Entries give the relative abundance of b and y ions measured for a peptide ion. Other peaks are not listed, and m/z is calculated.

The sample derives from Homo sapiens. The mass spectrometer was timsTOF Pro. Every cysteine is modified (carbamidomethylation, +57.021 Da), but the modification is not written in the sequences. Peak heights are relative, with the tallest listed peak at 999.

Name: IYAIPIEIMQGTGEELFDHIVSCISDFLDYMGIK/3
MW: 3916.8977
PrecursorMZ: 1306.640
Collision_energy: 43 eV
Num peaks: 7
277.155 702 b2+
348.192 999 b3+
461.276 543 b4+
558.329 215 b5+
800.455 277 b7+
913.539 266 b8+
1172.638 359 b10+

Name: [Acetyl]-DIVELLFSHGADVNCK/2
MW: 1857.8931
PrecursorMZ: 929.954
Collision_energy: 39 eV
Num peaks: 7
421.186 743 y3+
520.255 593 y4+
635.282 165 y5+
706.319 759 y6+
763.340 548 y7+
1438.721 383 b13+
1489.710 999 y13+

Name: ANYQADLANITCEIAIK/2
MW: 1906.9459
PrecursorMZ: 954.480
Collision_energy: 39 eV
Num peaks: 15
444.318 586 y4+
477.209 999 b4+
548.246 816 b5+
573.361 211 y5+
663.273 733 b6+
733.391 669 y6+
776.357 550 b7+
834.439 522 y7+
847.394 220 b8+
961.437 889 b9+
1061.566 651 y9+
1074.521 477 b10+
1132.603 229 y10+
1360.714 632 y12+
1464.642 861 b13+

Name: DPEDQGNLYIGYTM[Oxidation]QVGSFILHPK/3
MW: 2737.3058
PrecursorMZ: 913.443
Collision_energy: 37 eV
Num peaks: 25
244.166 740 y2+
342.130 664 b3+
381.224 316 y3+
421.250 999 y7++
457.157 329 b4+
494.309 392 y4+
499.295 493 y9++
563.324 563 y10++
585.215 531 b5+
607.393 442 y5+
636.842 885 y11++
754.461 430 y6+
756.279 500 b7+
797.408 468 y14++
853.950 607 y15++
869.364 341 b8+
898.515 329 y8+
935.482 430 y16++
997.583 247 y9+
1032.427 259 b9+
1077.556 297 y19++
1125.641 841 y10+
1141.586 367 y20++
1199.099 202 y21++
1272.677 398 y11+

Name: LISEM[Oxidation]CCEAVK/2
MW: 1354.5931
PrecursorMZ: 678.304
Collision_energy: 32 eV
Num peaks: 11
314.207 975 b3+
317.218 688 y3+
443.250 467 b4+
446.261 999 y4+
606.292 467 y5+
750.316 410 b6+
766.322 843 y6+
913.358 467 y7+
1042.400 475 y8+
1110.426 802 b9+
1129.432 434 y9+

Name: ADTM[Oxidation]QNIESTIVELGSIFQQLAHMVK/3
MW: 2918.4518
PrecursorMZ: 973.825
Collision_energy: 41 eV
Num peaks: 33
288.119 874 b3+
377.222 333 y3+
435.154 633 b4+
514.281 475 y4+
551.297 383 y9++
563.213 237 b5+
585.318 454 y5+
607.839 333 y10++
651.355 117 y11++
677.256 587 b6+
679.866 570 y12++
698.402 304 y6+
736.408 758 y13++
790.340 803 b7+
800.929 437 y14++
826.460 412 y7+
850.464 383 y15++
907.006 999 y16++
919.383 283 b8+
954.519 708 y8+
957.529 387 y17++
1001.046 312 y18++
1006.415 296 b9+
1065.567 425 y19++
1101.587 221 y9+
1107.462 221 b10+
1122.109 545 y20++
1179.130 320 y21++
1220.546 308 b11+
1243.160 158 y22++
1301.703 108 y11+
1316.677 183 y23++
1358.725 246 y12+

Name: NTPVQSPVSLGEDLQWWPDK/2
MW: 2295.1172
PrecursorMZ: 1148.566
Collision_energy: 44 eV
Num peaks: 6
412.219 445 b4+
540.278 479 b5+
545.272 999 y4+
627.310 688 b6+
731.351 378 y5+
823.431 453 b8+